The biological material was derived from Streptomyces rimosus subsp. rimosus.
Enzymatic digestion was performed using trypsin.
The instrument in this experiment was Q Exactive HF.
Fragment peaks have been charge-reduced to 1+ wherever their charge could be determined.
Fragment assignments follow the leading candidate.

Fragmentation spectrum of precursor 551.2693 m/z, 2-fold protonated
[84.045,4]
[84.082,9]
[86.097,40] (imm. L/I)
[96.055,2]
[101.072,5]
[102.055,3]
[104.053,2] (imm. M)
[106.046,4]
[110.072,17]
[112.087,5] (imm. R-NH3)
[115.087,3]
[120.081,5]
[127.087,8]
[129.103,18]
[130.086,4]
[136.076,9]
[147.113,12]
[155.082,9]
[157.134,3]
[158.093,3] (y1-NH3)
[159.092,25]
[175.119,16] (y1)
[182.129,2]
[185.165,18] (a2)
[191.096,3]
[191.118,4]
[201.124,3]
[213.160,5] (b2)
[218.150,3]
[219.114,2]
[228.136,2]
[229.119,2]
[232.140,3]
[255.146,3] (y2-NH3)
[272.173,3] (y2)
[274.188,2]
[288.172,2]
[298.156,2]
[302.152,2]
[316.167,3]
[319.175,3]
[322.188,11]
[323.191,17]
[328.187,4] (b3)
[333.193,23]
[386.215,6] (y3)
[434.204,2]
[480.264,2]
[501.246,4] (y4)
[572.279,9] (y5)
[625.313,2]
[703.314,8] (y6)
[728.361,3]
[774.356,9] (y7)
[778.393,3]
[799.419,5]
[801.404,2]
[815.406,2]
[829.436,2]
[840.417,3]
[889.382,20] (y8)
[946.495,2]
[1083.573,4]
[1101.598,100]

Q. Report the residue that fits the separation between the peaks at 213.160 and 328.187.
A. Measured gap 115.027 versus residue mass 115.027: a match to aspartate (D).

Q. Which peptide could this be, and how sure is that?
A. VLDAMADNPR, almost certain, 99%

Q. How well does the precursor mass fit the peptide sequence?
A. The expected m/z is 551.2715, making the error -4.0 ppm.

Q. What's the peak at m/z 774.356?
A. The ion y7 gives the peak at m/z 774.356; it corresponds to the last 7 residues (AMADNPR), charge 1+.

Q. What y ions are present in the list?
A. y1, y2, y3, y4, y5, y6, y7 and y8.

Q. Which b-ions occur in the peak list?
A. b2 and b3.